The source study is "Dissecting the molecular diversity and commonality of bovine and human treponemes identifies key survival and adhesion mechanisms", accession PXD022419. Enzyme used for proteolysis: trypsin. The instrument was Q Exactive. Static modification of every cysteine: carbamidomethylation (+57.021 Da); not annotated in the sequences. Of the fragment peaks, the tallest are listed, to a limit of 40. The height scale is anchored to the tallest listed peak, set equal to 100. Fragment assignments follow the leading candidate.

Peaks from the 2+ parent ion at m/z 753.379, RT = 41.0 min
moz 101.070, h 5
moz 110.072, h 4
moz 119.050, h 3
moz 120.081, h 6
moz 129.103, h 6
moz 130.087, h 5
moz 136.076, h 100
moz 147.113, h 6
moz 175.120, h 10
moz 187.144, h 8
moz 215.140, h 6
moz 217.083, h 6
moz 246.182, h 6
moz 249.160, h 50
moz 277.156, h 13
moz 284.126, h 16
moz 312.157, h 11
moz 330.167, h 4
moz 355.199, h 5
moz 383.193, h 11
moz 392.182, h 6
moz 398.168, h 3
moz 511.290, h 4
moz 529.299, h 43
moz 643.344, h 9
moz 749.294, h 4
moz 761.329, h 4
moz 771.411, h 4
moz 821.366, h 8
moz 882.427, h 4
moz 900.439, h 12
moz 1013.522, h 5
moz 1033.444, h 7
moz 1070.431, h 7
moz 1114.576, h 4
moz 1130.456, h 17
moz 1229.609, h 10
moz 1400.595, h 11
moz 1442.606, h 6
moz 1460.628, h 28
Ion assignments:
m/z 147.113: y1
m/z 246.182: y2
m/z 529.299: y5
m/z 643.344: y6
m/z 771.411: y7
m/z 900.439: y8
m/z 1013.522: y9
m/z 1114.576: y10
m/z 1229.609: y11
m/z 277.156: b2
m/z 392.182: b3
m/z 129.103: y1-H2O
m/z 130.087: y1-NH3
m/z 511.290: y5-H2O
m/z 882.427: y8-H2O
m/z 249.160: a2
m/z 187.144: TL-CO internal
m/z 215.140: TL internal
m/z 217.083: DT internal
m/z 284.126: PGE internal
m/z 312.157: LDT-H2O internal
m/z 330.167: LDT internal
m/z 383.193: PGEV internal
m/z 398.168: NPGE internal
m/z 101.070: Q immonium
m/z 136.076: Y immonium
Assignment: YLDTLEQNPGEVK, 0.99
Mods: none
Molecular formula: C66H104N16O24
Share of listed intensity explained: 75%
Bond coverage: 9 of 12
Neutral mass: 1504.743 Da
Order taken from the database: Y1-L2, P9-E11